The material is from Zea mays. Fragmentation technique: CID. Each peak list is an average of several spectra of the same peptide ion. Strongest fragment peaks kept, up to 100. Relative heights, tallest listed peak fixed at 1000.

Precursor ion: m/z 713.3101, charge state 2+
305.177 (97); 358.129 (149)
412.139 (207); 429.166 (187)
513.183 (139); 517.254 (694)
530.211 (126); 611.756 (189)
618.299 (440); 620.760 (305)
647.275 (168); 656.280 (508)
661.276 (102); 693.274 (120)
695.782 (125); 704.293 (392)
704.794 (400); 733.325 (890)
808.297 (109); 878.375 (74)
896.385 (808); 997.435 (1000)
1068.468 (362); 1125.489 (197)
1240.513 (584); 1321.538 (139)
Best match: NAN[Deamidated]GATYDTPDSAK, near certain, 99%
Modified residues: deamidation on N3
Chemical formula: C58H88N16O26
Calculated mass: 1424.6056 Da
Share of listed intensity explained: 96%
Annotation: y3 (305.177) | y5 (517.254) | y6 (618.299) | y7 (733.325) | y8 (896.385) | y9 (997.435) | y10 (1068.468) | y11 (1125.489) | y12 (1240.513) | y12^2+ (620.760) | y13^2+ (656.280) | b4 (358.129) | b5 (429.166) | b6 (530.211) | b7 (693.274) | b8 (808.297) | y8-H2O (878.375) | y12-H2O^2+ (611.756) | y13-H2O^2+ (647.275) | b5-NH3 (412.139) | b6-NH3 (513.183) | precursor-H2O^2+ (704.293) | precursor-H2O^2+ isotope (704.794)